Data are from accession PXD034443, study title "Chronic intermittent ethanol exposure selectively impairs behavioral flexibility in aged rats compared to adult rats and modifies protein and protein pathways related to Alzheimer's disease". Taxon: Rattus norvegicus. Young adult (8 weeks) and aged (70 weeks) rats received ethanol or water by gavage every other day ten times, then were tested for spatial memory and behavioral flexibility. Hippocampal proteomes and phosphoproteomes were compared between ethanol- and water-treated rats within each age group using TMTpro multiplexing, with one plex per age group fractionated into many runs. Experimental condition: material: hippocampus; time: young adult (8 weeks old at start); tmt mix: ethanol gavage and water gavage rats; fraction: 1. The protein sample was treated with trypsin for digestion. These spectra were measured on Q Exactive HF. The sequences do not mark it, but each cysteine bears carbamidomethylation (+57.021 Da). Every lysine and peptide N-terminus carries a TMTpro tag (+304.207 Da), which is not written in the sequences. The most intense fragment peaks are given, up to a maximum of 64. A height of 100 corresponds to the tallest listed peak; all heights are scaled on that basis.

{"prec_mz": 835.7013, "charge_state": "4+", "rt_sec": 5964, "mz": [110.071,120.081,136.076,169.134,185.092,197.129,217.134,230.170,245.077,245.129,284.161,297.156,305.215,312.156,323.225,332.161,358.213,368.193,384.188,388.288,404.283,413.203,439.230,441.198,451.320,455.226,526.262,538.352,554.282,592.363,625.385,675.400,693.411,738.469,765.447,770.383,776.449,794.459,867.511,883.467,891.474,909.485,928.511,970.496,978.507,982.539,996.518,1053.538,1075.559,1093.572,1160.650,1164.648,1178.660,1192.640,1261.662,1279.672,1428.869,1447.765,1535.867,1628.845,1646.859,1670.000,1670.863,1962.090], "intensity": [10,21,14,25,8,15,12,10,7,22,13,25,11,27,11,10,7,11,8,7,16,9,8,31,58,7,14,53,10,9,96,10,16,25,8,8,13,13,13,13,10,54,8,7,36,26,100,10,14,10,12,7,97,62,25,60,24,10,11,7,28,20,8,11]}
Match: VSTTTDSPVSPAQAASPFIPVDELSSK
Est. probability: 99%
Other possibilities: none
Formula: C135[13C]14H241N31[15N]4O50
Theoretical neutral mass: 3338.7743 Da
Precursor error: +0.5 ppm
Bonds covered: 19 of 26
Protein's organism: Rattus norvegicus
Peak labels: 451.320 y1, 538.352 y2, 625.385 y3, 738.469 y4, 867.511 y5, 982.539 y6, 1178.660 y8, 1535.867 y11, 404.283 b1, 592.363 b3, 693.411 b4, 794.459 b5, 909.485 b6, 996.518 b7, 1093.572 b8, 1192.640 b9, 1279.672 b10, 1447.765 b12, 1646.859 b14, 1160.650 y8-H2O, 675.400 b4-H2O, 776.449 b5-H2O, 891.474 b6-H2O, 978.507 b7-H2O, 1075.559 b8-H2O, 1261.662 b10-H2O, 1628.845 b14-H2O, 1164.648 a9, 169.134 PV-CO internal, 185.092 SP internal, 197.129 PV internal, 217.134 PF-CO internal, 245.077 DE internal, 245.129 PF internal, 284.161 SPV internal, 297.156 PAQ internal, 312.156 PVD internal, 332.161 SPF internal, 358.213 PFI internal, 368.193 PAQA internal, 384.188 SPAQ internal, 439.230 PAQAA internal, 441.198 PVDE internal, 526.262 PAQAAS internal, 554.282 PVDEL internal, 120.081 Imm-F, 305.215 whole tag